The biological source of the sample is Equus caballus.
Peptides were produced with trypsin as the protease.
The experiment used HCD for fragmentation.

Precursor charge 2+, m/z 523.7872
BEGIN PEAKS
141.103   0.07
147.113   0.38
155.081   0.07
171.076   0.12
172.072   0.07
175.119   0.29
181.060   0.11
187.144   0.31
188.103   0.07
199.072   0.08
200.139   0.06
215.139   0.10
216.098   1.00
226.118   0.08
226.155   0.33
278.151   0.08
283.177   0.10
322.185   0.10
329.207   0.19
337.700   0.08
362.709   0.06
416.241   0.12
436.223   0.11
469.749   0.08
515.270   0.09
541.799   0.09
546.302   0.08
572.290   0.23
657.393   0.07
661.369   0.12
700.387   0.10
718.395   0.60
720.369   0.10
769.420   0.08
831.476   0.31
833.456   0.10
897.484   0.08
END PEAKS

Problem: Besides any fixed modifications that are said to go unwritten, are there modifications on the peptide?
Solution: No modification to report.

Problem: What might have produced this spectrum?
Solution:
  TNLGPKGTMK | 99%

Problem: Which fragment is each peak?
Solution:
216.098,b2
718.395,y7
147.113,y1
226.155,int PK
831.476,y8
661.369,y6
416.241,y8(2+)
436.223,y4
700.387,y7-18
283.177,int GPK
322.185,y6-18(2+)
515.270,parent-17(2+)
769.420,b8
546.302,y5-18
199.072,b2-17
278.151,y2
155.081,int GP
188.103,a2